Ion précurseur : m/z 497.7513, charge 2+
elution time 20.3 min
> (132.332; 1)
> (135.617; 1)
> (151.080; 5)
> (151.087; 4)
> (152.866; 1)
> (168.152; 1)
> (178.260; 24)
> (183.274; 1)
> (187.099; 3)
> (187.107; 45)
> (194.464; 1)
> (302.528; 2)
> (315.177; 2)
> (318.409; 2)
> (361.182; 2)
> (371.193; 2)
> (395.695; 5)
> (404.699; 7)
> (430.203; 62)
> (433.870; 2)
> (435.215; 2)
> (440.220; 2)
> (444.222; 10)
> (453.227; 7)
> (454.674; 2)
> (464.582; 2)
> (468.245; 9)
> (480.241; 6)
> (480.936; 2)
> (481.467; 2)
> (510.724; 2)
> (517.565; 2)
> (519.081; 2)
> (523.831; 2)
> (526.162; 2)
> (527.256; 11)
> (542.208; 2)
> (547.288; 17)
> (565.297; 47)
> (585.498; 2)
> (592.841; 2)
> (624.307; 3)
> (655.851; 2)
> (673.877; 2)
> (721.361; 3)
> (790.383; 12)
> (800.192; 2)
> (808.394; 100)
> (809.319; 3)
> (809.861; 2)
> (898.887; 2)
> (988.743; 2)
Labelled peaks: 187.107 is y2; 315.177 is b3; 361.182 is b7 2+; 371.193 is y4; 395.695 is b8-H2O 2+; 404.699 is b8 2+; 430.203 is b4; 444.222 is b9-H2O 2+; 453.227 is b9 2+; 468.245 is y5; 527.256 is b5; 547.288 is y6-H2O; 565.297 is y6; 624.307 is b6; 721.361 is b7; 790.383 is b8-H2O; 808.394 is b8
Best match: GTRDPPPSPA
Estimated confidence: high, 99%
Mods: none
Monoisotopic mass: 993.4880 Da
Precursor mass error: +0.1 ppm
Explained intensity: 78%
Backbone bonds with an ion: 7 of 9
Protein match: Protein HEG homolog 1 (HEG1, Q9ULI3)
Location: 29-38
Observed mass: 993.488 Da

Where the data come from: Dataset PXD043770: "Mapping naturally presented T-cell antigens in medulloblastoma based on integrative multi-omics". The sample analysed here came from Homo sapiens. Sample details: material: brain tumor tissue; clinical group: medulloblastoma; extract: HLA class I immunoprecipitation (W6/32). These peptides were analyzed without prior protease digestion. Instrument = Orbitrap Fusion Lumos; fragmentation = CID.